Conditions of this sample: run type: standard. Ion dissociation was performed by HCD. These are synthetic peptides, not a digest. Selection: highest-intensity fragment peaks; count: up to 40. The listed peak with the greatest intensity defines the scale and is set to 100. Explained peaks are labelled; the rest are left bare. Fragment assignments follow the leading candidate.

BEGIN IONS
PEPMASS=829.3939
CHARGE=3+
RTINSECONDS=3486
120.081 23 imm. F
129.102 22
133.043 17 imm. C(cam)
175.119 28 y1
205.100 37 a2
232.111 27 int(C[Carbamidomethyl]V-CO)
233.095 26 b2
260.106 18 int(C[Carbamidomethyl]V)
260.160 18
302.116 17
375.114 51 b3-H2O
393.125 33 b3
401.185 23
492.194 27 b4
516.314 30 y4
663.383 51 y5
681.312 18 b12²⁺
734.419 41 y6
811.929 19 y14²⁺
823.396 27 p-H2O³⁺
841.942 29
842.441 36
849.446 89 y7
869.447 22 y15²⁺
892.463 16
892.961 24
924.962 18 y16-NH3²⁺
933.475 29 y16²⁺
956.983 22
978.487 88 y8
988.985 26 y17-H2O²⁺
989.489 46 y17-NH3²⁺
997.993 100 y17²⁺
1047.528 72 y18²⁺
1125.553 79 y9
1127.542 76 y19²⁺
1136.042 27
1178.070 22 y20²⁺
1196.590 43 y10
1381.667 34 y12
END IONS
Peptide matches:
  MTC[Carbamidomethyl]VEQDKLGQAFEDAFEVLR - 99%
PTMs: carbamidomethylation on C3; Chemical formula: C107H168N28O36S2; Monoisotopic mass: 2485.1617 Da; Error: -0.8 ppm; Explained intensity: 84%; Cleavages seen: 16 of 20; Residues whose order the peaks leave open: K8-L9, G10-Q11, E18-L20